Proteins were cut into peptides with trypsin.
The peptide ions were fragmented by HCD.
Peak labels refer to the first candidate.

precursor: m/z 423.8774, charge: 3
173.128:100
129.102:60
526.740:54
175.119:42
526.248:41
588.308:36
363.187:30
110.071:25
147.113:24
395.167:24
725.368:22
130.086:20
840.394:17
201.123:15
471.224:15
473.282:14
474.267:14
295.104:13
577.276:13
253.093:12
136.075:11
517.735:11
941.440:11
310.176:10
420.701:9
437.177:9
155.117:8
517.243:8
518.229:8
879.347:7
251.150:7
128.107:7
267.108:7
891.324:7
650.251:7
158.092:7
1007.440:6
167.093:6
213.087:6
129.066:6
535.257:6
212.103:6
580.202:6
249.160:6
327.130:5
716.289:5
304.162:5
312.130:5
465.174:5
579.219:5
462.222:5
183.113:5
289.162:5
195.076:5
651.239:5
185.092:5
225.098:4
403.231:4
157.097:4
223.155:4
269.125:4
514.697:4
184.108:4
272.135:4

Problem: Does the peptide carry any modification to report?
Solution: Yes. Modification list: deamidation on Q10.

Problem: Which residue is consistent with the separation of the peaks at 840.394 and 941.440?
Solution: A difference of 101.046 is observed; it matches threonine (T), residue mass 101.048.

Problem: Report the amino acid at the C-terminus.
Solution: R, that is, arginine.

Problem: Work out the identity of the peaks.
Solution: 175.119: y1 +R | 304.162: y2 +Q(+0.98) | 403.231: y3 +V | 474.267: y4 +A | 588.308: y5 +N | 725.368: y6 +H | 363.187: y6++ | 840.394: y7 +D | 420.701: y7++ | 941.440: y8 +T | 471.224: y8++ | 535.257: y9++ +Q | 201.123: b2 +TV | 158.092: y1-NH3 | 462.222: y8-H2O++ | 526.248: y9-H2O++ | 526.740: y9-NH3++ | 183.113: b2-H2O | 173.128: a2 | 225.098: internal DH-CO | 253.093: internal DH | 110.071: immonium H

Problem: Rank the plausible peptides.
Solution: TVQTDHNAVQ(+0.98)R
Confidence in the match: secure

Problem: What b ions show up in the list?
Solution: b2.